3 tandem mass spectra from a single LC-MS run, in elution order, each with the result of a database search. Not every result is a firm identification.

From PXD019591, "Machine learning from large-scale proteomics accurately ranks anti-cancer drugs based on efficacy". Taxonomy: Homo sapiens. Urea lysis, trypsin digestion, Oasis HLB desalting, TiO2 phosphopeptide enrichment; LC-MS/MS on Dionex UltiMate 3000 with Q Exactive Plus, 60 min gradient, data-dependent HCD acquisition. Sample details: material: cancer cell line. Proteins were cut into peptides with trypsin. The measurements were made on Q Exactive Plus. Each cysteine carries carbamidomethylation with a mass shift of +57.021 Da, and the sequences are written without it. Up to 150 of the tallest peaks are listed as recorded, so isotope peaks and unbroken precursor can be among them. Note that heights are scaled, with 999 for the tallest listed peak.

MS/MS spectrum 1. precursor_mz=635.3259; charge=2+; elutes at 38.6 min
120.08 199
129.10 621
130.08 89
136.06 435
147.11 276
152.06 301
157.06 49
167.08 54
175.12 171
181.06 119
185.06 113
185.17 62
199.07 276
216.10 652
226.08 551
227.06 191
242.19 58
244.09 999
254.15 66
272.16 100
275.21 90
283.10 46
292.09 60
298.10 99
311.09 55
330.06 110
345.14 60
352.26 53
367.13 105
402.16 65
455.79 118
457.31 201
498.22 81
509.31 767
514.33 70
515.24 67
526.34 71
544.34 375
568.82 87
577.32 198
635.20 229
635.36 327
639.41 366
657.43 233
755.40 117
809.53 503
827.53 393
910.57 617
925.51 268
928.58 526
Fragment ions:
147.11 y1 +K
275.21 y2 +K
755.40 y6
925.51 y8 +GL
244.09 b2 +NE
345.14 b3 +T
402.16 b4 +G
515.24 b5 +L
129.10 y1-H2O
130.08 y1-NH3
457.31 y4-H3PO4
544.34 y5-H3PO4
657.43 y6-H3PO4
827.53 y8-H3PO4
928.58 y9-H3PO4
226.08 b2-H2O
227.06 b2-NH3
498.22 b5-NH3
216.10 a2
242.19 internal-IK
254.15 internal-TGL-H2O
272.16 internal-TGL
Putative IDs:
- NETGLLSS[Phospho]IKK (highly likely)
- NETGLLS[Phospho]SIKK (less likely)
Positional isomers that this scan does not fully resolve.
Chemical formula: C51H93N14O21P | Organism: Homo sapiens | Precursor neutral mass: 1268.637 Da

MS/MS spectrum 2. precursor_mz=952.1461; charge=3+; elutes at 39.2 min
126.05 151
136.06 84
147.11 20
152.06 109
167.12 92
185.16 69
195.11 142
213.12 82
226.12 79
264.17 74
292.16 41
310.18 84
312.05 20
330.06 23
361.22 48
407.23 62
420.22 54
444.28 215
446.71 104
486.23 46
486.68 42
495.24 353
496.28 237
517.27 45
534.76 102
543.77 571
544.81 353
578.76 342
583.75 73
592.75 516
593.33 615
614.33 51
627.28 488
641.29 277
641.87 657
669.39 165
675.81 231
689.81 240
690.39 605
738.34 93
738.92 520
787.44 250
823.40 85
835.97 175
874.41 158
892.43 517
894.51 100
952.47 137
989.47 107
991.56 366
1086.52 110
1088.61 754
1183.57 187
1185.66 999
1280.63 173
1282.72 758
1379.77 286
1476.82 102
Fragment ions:
147.11 y1 +K
444.28 y4 +PSL
669.39 y6 +PQ
894.51 y8 +PQ
991.56 y9 +P
496.28 y9^2+
1088.61 y10 +P
544.81 y10^2+
1185.66 y11 +P
593.33 y11^2+
1282.72 y12 +P
641.87 y12^2+
1379.77 y13 +P
690.39 y13^2+
1476.82 y14 +P
738.92 y14^2+
787.44 y15^2+ +P
835.97 y16^2+ +P
823.40 b7
592.75 b10^2+ +S[Phospho]PP
641.29 b11^2+ +P
689.81 b12^2+ +P
738.34 b13^2+ +P
892.43 b8-H3PO4
446.71 b8-H3PO4^2+
989.47 b9-H3PO4
495.24 b9-H3PO4^2+
1086.52 b10-H3PO4
543.77 b10-H3PO4^2+
583.75 b10-H2O^2+
1183.57 b11-H3PO4
1280.63 b12-H3PO4
185.16 a2
167.12 internal-PP-CO
195.11 internal-PP
226.12 internal-PQ
292.16 internal-PPP
420.22 internal-PPPQ
517.27 internal-PPPPQ
614.33 internal-PPPPPQ
Putative IDs:
- VISHDRDS[Phospho]PPPPPPPPPPPQPQPSLK (highly likely)
Chemical formula: C127H197N34O39P | Organism: Homo sapiens | Precursor neutral mass: 2853.416 Da

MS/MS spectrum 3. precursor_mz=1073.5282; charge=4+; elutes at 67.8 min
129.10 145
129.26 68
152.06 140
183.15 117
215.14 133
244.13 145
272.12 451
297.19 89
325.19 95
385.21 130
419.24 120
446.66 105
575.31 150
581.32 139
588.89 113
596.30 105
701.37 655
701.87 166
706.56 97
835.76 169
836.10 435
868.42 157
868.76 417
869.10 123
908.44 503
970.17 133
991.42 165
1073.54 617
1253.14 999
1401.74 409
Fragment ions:
575.31 y5
596.30 y10^2+
1401.74 y12 +PI
701.37 y12^2+
868.42 y23^3+
272.12 b3 +DGV
385.21 b4 +L
129.10 y1-H2O
1253.14 y23-H3PO4^2+
581.32 b6-H2O
244.13 a3
215.14 internal-LT
297.19 internal-PAK
701.87 y12^2+ isotope
868.76 y23^3+ isotope
869.10 y23^3+ 2nd isotope
Putative IDs:
- DGVLTLANNVT[Phospho]PAKDVPPLSETEAT[Phospho]PVPIKDMEIAQTQK (about even)
- DGVLTLANNVT[Phospho]PAKDVPPLS[Phospho]ETEATPVPIKDMEIAQTQK (less likely)
Positional isomers that this scan does not fully resolve.
Precursor neutral mass: 4290.084 Da